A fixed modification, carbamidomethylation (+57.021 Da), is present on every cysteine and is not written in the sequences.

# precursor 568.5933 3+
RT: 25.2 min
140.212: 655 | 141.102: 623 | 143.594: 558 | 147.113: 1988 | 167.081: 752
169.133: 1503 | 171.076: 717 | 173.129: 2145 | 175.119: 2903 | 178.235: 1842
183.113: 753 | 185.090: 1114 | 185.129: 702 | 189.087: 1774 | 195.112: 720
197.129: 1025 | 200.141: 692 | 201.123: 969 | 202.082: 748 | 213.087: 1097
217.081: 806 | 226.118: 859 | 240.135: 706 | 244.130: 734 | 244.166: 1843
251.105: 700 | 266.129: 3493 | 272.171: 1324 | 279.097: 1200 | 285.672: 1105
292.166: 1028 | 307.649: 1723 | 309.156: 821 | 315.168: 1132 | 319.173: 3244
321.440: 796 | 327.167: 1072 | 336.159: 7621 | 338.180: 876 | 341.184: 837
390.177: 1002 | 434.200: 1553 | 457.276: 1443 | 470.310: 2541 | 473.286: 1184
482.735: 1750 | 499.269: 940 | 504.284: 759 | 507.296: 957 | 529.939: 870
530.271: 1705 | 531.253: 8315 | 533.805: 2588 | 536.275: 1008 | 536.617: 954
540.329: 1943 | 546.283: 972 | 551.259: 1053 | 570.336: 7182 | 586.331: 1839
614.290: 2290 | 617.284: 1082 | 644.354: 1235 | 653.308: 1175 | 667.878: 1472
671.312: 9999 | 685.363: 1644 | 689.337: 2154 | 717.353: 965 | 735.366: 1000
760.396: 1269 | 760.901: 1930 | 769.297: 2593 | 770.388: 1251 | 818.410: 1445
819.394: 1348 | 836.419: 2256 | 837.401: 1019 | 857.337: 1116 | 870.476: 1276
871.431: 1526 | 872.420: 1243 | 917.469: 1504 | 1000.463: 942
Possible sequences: {"YKNSLETVGT(+79.97)PDSGR": "confident"}
PTMs: phosphorylation on T10
Calculated monoisotopic mass: 1702.7563 Da
Backbone bonds with an ion: 8 of 14
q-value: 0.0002
Protein match: Synaptotagmin-7 (Syt7, Q9R0N7)
Protein positions: 49-63
Protein's organism: Mus musculus
Order taken from the database: Y1-K2, N3-E6, G9-T10, S13-G14
Identified fragments:
173.129,internal SL-CO
175.119,y1
183.113,internal SL-H2O
201.123,internal SL
202.082,internal NS
213.087,internal PD
266.129,y5²⁺
292.166,b2
307.649,y6-H3PO4²⁺
315.168,internal NSL
319.173,y3
336.159,y7-H3PO4²⁺
434.200,y4
531.253,y5
614.290,y6-H3PO4
671.312,y7-H3PO4
717.353,b6-H2O
735.366,b6
769.297,y7
770.388,y8-H3PO4
818.410,b7-H2O
819.394,b7-NH3
836.419,b7
871.431,y9-H3PO4
917.469,b8-H2O
1000.463,y10-H3PO4

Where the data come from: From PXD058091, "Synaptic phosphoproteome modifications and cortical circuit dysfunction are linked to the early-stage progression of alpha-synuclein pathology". The sample originates from Mus musculus. The peptides result from digestion with trypsin. Measured on Orbitrap Fusion Lumos (HCD).